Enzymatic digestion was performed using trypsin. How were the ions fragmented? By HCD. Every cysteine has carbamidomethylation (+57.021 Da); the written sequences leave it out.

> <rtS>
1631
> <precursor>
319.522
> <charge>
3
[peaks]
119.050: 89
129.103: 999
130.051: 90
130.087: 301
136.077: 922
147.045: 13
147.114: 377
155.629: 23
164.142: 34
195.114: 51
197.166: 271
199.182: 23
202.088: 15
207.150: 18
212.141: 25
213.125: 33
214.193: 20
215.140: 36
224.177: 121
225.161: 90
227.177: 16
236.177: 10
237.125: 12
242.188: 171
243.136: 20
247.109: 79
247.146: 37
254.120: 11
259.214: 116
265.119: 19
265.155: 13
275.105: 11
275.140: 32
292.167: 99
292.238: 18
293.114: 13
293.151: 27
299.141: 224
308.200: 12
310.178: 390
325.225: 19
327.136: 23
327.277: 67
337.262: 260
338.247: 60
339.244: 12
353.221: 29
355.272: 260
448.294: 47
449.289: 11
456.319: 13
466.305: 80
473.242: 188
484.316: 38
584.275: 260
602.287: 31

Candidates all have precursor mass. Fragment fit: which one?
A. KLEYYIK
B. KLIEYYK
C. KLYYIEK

Answer: B, KLIEYYK.

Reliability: 99%
Fragment annotation: 147.11 = y1 +K | 310.18 = y2 +Y | 473.24 = y3 +Y | 237.13 = y3++ | 602.29 = y4 +E | 242.19 = b2 +KL | 355.27 = b3 +I | 484.32 = b4 +E | 129.10 = y1-H2O | 130.09 = y1-NH3 | 292.17 = y2-H2O | 293.15 = y2-NH3 | 584.28 = y4-H2O | 224.18 = b2-H2O | 225.16 = b2-NH3 | 337.26 = b3-H2O | 338.25 = b3-NH3 | 466.31 = b4-H2O | 214.19 = a2 | 327.28 = a3 | 456.32 = a4 | 199.18 = internal LI-CO | 215.14 = internal IE-CO | 227.18 = internal LI | 243.14 = internal IE | 265.12 = internal EY-CO | 275.11 = internal EY-H2O | 293.11 = internal EY | 299.14 = internal YY-CO | 327.14 = internal YY | 136.08 = imm. Y